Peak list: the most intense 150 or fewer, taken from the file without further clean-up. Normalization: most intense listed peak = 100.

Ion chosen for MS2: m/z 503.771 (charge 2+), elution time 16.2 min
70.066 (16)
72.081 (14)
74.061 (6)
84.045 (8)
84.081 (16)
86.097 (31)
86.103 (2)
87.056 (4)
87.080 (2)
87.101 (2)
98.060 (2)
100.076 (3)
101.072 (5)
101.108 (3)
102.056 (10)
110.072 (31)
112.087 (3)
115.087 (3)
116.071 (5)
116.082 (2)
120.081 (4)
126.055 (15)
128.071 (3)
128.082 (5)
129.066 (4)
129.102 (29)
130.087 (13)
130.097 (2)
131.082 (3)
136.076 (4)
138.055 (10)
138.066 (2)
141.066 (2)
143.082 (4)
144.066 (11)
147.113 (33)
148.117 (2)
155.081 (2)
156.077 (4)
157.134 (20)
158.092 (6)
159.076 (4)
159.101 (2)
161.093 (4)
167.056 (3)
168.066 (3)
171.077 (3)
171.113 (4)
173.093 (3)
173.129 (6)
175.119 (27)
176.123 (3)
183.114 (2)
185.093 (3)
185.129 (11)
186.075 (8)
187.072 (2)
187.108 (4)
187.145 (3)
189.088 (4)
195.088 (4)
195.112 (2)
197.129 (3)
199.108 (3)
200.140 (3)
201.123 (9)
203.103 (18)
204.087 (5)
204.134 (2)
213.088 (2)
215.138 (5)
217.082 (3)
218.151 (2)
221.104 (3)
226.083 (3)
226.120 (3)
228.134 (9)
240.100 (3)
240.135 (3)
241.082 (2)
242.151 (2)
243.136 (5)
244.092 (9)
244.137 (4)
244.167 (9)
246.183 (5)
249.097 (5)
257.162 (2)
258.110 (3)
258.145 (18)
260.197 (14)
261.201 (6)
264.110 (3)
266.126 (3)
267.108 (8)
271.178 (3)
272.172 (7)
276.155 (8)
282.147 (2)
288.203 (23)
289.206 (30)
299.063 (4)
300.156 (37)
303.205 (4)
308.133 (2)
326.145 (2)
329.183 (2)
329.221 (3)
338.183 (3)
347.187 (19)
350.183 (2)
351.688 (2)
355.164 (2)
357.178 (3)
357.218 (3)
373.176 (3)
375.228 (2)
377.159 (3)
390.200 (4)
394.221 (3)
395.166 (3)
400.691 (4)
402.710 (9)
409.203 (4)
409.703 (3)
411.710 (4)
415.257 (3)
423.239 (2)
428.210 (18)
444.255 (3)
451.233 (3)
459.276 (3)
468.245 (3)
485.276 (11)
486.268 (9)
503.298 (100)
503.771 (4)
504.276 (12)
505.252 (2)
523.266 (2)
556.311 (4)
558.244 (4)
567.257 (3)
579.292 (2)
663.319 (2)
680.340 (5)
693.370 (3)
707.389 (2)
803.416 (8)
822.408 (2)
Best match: AIEHGAKPPS [fairly high, 95%]
Modified residues: none | Theoretical neutral mass: 1005.5243 Da | Matched intensity: 27% | Bonds covered: 7 of 9 | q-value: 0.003 | Source protein: Polypeptide N-acetylgalactosaminyltransferase 5 (gly-5, Q95ZJ1) | Taxon: Caenorhabditis elegans | Order taken from the database: G5-A6, P9-S10
Peak annotations: y2 (203.103); y3 (300.156); y6 (556.311); y7 (693.370); y7^2 (347.187); y8 (822.408); y8^2 (411.710); y9^2 (468.245); b2 (185.129); b4 (451.233); b6 (579.292); b7 (707.389); y2-H2O (185.093); y3-H2O (282.147); y7-H2O^2 (338.183); y8-H2O^2 (402.710); a2 (157.134); a4 (423.239); parent^2 (503.771); internal GAK (257.162); internal HGA (266.126); internal HGAK (394.221); internal EHGA (395.166); immonium P (70.066); immonium E-H2O (84.045); immonium K-NH3 (84.081); immonium L/I (86.097); immonium K (101.108); immonium E (102.056); immonium H (110.072)

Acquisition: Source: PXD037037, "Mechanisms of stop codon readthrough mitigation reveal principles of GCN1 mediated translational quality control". Species in the dataset: Caenorhabditis elegans and Homo sapiens. The digest was prepared with trypsin. The fragmentation method was HCD, and the measurements were made on Q Exactive HF.